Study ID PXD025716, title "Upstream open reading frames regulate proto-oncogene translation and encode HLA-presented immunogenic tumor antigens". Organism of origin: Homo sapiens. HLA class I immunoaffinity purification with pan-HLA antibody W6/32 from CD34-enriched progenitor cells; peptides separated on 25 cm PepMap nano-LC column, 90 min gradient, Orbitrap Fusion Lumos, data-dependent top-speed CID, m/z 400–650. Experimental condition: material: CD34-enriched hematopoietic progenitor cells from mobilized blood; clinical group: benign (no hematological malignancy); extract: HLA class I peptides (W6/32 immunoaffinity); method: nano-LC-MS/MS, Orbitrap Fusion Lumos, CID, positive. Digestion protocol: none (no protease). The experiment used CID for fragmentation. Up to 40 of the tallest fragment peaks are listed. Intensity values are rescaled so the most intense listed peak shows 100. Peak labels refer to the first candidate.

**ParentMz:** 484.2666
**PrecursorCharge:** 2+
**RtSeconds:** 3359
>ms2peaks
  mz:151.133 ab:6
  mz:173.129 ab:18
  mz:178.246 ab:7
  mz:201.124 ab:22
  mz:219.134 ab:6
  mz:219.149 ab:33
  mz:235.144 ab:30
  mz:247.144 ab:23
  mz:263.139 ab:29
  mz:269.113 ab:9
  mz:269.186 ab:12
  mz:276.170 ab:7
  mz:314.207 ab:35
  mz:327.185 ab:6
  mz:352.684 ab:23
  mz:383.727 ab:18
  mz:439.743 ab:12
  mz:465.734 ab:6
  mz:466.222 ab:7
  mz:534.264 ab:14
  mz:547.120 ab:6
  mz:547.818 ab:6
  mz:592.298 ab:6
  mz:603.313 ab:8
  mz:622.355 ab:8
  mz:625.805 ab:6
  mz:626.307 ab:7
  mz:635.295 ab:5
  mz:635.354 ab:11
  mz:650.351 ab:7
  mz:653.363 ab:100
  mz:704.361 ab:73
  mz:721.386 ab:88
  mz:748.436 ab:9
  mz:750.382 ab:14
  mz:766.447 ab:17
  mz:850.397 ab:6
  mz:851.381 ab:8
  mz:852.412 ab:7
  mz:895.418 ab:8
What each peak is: 650.35 (y6), 721.39 (y7), 247.14 (b2), 603.31 (b6), 750.38 (b7), 439.74 (b8 2+), 201.12 (y2-NH3), 704.36 (y7-NH3), 352.68 (y7-NH3 2+), 219.15 (a2), 276.17 (int. FK)
What it could be:
  FVADGIFKA: 0.99
Elemental formula: C47H70N10O12 | Calculated monoisotopic mass: 966.5175 Da | Precursor mass error: +1.2 ppm | Backbone bonds with an ion: 5 of 8 | Source protein: Small ribosomal subunit protein uS3 (RPS3, P23396) | Location: 11-19